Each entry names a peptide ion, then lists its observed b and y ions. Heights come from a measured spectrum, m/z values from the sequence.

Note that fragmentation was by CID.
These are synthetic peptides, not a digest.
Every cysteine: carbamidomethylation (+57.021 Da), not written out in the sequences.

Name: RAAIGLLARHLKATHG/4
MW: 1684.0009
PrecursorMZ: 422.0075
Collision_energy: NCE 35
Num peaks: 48
150.095 1 b3 2+
193.095 2 y4 2+
213.098 16 y2
228.146 5 b2
235.148 3 b5 2+
255.145 2 y7 3+
257.143 7 y5 2+
291.690 4 b6 2+
299.183 36 b3
307.179 5 y8 3+
308.203 6 b9 3+
313.685 25 y6 2+
314.146 18 y3
330.858 5 y9 3+
348.232 10 b7 2+
368.553 50 y10 3+
382.214 11 y7 2+
385.183 65 y4
406.247 53 y11 3+
412.267 44 b4
434.282 14 b12 3+
460.265 14 y8 2+
461.801 19 b9 2+
462.949 6 y13 3+
469.288 85 b5
486.628 14 y14 3+
491.644 9 b14 3+
495.783 78 y9 2+
510.307 10 y15 3+
513.278 21 y5
530.330 98 b10 2+
537.330 31 b15 3+
552.325 100 y10 2+
582.372 62 b6
586.872 28 b11 2+
608.867 19 y11 2+
626.362 4 y6
637.378 45 y12 2+
650.920 1 b12 2+
686.438 2 b13 2+
693.920 1 y13 2+
695.456 3 b7
729.439 6 y14 2+
763.421 2 y7
764.957 2 y15 2+
766.493 1 b8
919.522 1 y8
922.594 1 b9

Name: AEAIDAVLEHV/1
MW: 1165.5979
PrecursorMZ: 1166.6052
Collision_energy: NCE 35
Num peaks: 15
384.188 2 y3
385.208 1 b4
497.272 14 y4
500.235 3 b5
571.272 6 b6
596.340 6 y5
667.377 19 y6
670.341 16 b7
782.404 8 y7
783.425 12 b8
895.488 4 y8
912.467 21 b9
966.525 15 y9
1049.526 100 b10
1095.568 2 y10

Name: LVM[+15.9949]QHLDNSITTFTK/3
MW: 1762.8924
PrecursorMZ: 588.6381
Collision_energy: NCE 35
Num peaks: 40
198.118 1 y3 2+
213.160 5 b2
248.160 1 y2
299.166 1 y5 2+
313.160 1 b5 2+
355.708 2 y6 2+
360.195 2 b3
369.702 2 b6 2+
395.229 3 y3
399.224 1 y7 2+
427.215 7 b7 2+
456.245 2 y8 2+
484.237 4 b8 2+
488.254 1 b4
496.277 6 y4
513.759 2 y9 2+
527.753 8 b9 2+
570.301 53 y10 2+
597.324 23 y5
625.313 4 b5
634.819 2 b11 2+
638.830 3 y11 2+
702.859 4 y12 2+
710.408 10 y6
738.397 1 b6
758.877 2 b13 2+
776.377 100 y13 2+
797.440 7 y7
809.401 2 b14 2+
825.911 15 y14 2+
853.424 2 b7
911.483 5 y8
967.467 1 b8
1026.510 3 y9
1054.499 2 b9
1139.594 1 y10
1167.583 1 b10
1268.630 1 b11
1276.653 1 y11
1404.712 1 y12